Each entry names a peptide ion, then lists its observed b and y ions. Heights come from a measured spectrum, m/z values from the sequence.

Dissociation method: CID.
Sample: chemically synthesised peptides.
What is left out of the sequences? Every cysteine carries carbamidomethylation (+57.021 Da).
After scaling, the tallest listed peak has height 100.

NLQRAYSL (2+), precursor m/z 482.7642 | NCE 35
219.134	58	y2+
228.134	20	b2+
356.193	8	b3+
369.201	2	y6++
373.701	7	b6++
382.197	13	y3+
417.217	50	b7++
425.743	9	y7++
453.234	3	y4+
512.294	9	b4+
583.331	21	b5+
609.336	20	y5+
737.394	66	y6+
746.394	100	b6+
833.426	26	b7+

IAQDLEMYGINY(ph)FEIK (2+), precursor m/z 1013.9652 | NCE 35
389.239	2	y3+
428.214	5	b4+
536.308	12	y4+
541.298	6	b5+
670.341	11	b6+
679.299	2	y10++
743.820	1	y11++
779.338	9	y5+
800.362	2	y12++
801.381	14	b7+
857.875	3	y13++
893.380	47	y6+
921.905	8	y14++
957.423	6	y15++
964.444	34	b8+
1006.465	9	y7+
1021.466	3	b9+
1063.486	100	y8+
1134.550	19	b10+
1226.549	51	y9+
1248.593	4	b11+
1357.590	44	y10+
1486.632	17	y11+
1491.623	9	b12+
1599.716	5	y12+
1638.691	6	b13+
1714.743	5	y13+
1767.734	8	b14+
1880.818	6	b15+

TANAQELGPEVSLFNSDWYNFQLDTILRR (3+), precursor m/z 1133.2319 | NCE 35
444.304	1	y3+
507.806	1	y8++
581.341	2	y9++
615.273	2	b6+
638.362	3	y10++
658.436	3	y5+
719.894	2	y11++
728.357	2	b7+
785.379	3	b8+
812.933	7	y12++
870.447	2	y13++
913.963	5	y14++
970.984	4	y15++
1011.474	2	b10+
1014.605	3	y8+
1044.519	7	y16++
1101.061	7	y17++
1110.543	5	b11+
1144.577	7	y18++
1194.111	8	y19++
1258.632	2	y20++
1275.717	2	y10+
1307.158	49	y21++
1310.659	2	b13+
1335.669	100	y22++
1392.211	36	y23++
1438.780	1	y11+
1456.733	22	y24++
1457.727	13	b14+
1520.762	10	y25++
1556.280	2	y26++
1612.288	1	b28++
1613.302	1	y27++
1624.859	2	y12+

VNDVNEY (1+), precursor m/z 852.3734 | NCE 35
311.124	2	y2+
329.146	13	b3+
425.167	17	y3+
428.214	12	b4+
524.235	6	y4+
542.257	23	b5+
639.262	8	y5+
671.299	100	b6+
753.305	5	y6+